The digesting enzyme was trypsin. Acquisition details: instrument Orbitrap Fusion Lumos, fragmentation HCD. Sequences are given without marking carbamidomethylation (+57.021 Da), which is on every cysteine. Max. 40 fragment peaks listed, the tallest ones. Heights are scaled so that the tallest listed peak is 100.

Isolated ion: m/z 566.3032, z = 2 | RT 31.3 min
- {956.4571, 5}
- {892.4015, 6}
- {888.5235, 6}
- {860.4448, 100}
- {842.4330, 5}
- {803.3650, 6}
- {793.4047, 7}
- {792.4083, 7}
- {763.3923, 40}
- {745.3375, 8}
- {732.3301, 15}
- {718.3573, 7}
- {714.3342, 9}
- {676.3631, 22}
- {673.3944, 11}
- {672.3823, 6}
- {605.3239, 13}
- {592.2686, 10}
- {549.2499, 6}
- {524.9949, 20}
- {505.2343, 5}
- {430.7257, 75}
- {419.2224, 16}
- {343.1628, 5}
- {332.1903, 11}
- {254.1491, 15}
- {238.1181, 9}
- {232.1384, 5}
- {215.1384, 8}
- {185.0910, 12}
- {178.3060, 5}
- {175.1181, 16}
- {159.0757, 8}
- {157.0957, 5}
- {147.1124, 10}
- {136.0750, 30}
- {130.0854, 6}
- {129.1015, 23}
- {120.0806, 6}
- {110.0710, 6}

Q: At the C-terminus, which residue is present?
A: That is lysine (K).

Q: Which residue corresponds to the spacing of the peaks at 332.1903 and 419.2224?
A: The step is 87.0321; serine (S) has residue mass 87.0320 and matches it.

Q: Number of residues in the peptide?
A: Residues: 12.

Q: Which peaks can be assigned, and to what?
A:
y1-H2O	129.1015
y1-NH3	130.0854
y1	147.1124
internal PS-CO	157.0957
b2	159.0757
internal PS	185.0910
b3-H2O	254.1491
y3	332.1903
internal PSAS	343.1628
y4	419.2224
y9(2+)	430.7257
y6	605.3239
y7	676.3631
y8	763.3923
y9-H2O	842.4330
y9	860.4448

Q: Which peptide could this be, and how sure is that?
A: ASLPSASVSGQK
P(correct): 0.99

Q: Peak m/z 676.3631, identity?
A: Assignment for m/z 676.3631: y7, i.e. the last 7 residues (ASVSGQK), charge 1+.

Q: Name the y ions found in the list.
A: y1, y3, y4, y6, y7, y8 and y9.